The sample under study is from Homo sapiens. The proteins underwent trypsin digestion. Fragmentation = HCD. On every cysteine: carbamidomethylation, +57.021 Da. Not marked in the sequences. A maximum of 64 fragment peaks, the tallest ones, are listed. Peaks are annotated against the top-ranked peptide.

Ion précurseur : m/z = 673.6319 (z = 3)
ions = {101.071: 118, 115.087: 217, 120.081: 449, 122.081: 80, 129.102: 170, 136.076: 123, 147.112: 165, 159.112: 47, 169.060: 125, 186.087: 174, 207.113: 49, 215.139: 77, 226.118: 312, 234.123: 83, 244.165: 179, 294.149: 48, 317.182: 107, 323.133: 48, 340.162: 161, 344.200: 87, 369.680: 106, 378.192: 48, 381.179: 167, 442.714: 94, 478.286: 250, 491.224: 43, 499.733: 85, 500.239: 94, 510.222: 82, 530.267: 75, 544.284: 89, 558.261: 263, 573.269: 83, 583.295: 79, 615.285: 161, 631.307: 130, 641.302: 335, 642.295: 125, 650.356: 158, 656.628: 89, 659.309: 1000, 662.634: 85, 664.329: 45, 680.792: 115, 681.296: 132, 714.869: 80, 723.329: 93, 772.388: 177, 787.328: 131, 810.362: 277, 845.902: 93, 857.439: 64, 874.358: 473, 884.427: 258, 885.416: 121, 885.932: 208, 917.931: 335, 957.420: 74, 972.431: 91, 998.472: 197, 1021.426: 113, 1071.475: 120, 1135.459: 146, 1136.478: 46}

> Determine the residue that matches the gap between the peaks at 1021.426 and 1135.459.
Gap of 114.033 observed, consistent with residue mass 114.043 for asparagine (N).

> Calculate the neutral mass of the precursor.
In daltons, 2017.874, from (m/z − 1.00728) × 3.

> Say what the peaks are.
mz,ion
147.112,y1 +K
294.149,y2 +M[+15.9949]
381.179,y3 +S
510.222,y4 +E
787.328,y6 +NY
874.358,y7 +S
1021.426,y8 +F
1135.459,y9 +N
680.792,y11++ +PQ
558.261,b5
659.309,b6 +T
884.427,b8 +PQ
442.714,b8++
499.733,b9++ +N
573.269,b10++ +F
129.102,y1-H2O
317.182,y3-CH4SO
723.329,y6-CH4SO
810.362,y7-CH4SO
1071.475,y9-CH4SO
641.302,b6-H2O
369.680,b7-H2O++
491.224,b9-NH3++
530.267,a5
226.118,internal PQ
340.162,internal PQN
101.071,imm Q
120.081,imm F
136.076,imm Y
500.239,b9++ isotope
681.296,y11++ isotope

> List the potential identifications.
DNRTATPQNFSNYESM[+15.9949]K, probability 0.99

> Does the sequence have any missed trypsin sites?
It contains 1, located after R3.